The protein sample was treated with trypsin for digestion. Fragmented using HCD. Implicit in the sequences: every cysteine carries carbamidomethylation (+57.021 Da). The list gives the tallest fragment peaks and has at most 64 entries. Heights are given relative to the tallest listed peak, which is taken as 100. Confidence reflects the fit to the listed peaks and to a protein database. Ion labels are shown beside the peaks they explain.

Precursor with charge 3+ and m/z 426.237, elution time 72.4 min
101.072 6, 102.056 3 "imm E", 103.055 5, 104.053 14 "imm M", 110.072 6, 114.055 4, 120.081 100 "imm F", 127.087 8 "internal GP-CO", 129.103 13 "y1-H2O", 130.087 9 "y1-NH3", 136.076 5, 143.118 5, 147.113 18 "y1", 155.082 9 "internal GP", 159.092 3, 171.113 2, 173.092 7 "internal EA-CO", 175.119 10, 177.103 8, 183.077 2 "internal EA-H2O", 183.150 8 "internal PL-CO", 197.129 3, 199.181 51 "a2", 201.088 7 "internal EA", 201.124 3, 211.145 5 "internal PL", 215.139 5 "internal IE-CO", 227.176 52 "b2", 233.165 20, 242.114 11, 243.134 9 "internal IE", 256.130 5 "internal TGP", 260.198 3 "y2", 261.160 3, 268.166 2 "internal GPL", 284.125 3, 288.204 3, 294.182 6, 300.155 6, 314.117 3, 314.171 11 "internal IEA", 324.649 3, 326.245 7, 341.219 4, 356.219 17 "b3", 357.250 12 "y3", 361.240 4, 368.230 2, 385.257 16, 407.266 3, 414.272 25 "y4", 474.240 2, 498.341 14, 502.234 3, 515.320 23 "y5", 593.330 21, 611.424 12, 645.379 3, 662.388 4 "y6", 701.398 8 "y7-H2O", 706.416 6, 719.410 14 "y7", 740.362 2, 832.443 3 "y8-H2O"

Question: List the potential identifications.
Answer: IIEAMGFTGPLK
Confidence in the match: firm

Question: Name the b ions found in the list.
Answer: b2 and b3.

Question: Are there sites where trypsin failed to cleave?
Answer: Missed cleavages: none.

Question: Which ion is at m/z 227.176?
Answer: m/z 227.176 = b2; the first 2 residues (II), charge 1+.